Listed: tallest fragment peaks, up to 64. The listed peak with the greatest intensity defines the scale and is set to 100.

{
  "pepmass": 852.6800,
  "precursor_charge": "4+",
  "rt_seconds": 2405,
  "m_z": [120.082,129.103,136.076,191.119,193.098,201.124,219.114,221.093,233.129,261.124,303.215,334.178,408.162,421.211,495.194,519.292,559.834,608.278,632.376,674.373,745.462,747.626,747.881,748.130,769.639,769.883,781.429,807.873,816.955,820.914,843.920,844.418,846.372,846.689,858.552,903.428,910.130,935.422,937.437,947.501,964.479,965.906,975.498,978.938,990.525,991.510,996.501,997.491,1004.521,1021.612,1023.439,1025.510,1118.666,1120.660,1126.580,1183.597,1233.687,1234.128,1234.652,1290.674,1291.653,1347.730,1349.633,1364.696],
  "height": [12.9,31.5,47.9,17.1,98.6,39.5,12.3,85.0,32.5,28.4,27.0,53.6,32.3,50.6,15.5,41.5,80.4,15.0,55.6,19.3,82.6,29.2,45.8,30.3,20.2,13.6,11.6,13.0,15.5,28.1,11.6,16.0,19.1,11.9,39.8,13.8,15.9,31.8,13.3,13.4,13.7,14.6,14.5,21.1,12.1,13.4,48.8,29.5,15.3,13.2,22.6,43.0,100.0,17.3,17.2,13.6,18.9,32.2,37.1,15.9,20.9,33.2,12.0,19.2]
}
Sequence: unknown
Measured neutral mass: 3406.691 Da

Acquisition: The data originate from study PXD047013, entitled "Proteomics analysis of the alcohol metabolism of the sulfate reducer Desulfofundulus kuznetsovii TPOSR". Sample: Desulfofundulus sp. TPOSR. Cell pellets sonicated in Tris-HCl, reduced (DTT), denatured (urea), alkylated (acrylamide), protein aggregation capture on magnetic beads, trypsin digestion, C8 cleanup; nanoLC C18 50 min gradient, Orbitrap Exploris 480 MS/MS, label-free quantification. The sample: strain: TPOSR (DSM 110707); genome: GCF_011393055.1; material: cells; treatment: lactate (20 mM) as electron donor; time: mid-exponential phase. Peptides were produced with trypsin as the protease. Spectra were acquired by HCD fragmentation; the instrument was Orbitrap Exploris 480.